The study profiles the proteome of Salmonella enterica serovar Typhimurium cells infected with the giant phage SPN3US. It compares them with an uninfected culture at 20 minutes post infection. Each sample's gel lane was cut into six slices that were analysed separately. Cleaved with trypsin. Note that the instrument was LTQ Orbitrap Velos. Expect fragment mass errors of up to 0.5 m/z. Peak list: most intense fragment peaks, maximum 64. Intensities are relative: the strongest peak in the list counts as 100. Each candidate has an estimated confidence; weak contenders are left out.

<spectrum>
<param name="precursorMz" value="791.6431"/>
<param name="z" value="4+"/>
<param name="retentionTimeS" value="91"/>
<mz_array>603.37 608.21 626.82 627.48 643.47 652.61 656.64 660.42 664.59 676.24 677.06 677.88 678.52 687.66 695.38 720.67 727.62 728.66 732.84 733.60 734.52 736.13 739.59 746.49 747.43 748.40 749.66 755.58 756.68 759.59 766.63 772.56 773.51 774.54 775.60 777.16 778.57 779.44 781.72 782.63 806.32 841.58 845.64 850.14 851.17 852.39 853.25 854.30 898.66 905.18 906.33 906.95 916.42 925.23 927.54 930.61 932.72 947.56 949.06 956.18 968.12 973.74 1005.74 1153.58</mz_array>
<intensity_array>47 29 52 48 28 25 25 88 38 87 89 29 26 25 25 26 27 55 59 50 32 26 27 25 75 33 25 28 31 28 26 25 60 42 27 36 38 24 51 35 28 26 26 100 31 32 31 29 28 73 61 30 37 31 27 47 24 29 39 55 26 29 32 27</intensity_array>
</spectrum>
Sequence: AVEAINAGQEAVVVLDQTPFYAESGGQVGDK via the M+1 peak
Probability: 85%
Not ruled out: none close
Elemental formula: C138H216N36O49; Calculated mass: 3161.5517 Da; Explained intensity: 26%; Bond coverage: 8 of 30; Measured neutral mass: 3162.543 Da (M+1 peak); Order not fixed by the main ion series: A1-V12, V14-L15, D16-T18, P19-Y21, A22-E23, G26-K31
What each peak is: 603.37 y(6) | 660.42 y(7) | 732.84 b(15)²⁺ | 747.43 y(8) | 748.40 y(8) isotope | 845.64 b(17)-H2O²⁺ | 850.14 y(16)²⁺ | 905.18 b(18)²⁺ | 947.56 y(10) | 956.18 y(18)²⁺ | 1005.74 y(19)²⁺ | 1153.58 b(12)